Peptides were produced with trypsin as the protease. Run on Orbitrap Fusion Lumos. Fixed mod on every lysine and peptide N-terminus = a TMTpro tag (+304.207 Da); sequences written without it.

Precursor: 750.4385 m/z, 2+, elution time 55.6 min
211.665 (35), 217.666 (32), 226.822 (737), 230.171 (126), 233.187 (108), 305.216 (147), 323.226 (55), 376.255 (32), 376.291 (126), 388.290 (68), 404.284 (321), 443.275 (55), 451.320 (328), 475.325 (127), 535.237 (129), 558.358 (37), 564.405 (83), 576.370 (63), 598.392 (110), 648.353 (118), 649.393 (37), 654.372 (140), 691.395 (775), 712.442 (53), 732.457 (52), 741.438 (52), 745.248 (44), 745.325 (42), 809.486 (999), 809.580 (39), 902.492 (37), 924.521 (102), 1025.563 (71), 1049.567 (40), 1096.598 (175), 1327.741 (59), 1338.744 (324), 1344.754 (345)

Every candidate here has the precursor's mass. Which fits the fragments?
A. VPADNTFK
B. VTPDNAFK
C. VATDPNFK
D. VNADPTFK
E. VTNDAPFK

Which one? C, VATDPNFK.

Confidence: 0.99
Annotated peaks: 305.216 (cleaved tag); 376.291 (a1); 404.284 (b1); 451.320 (y1); 475.325 (b2); 558.358 (b3-H2O); 576.370 (b3); 598.392 (y2); 691.395 (b4); 712.442 (y3); 741.438 (precursor-H2O(2+)); 809.486 (y4); 902.492 (b6); 924.521 (y5); 1025.563 (y6); 1049.567 (b7); 1096.598 (y7)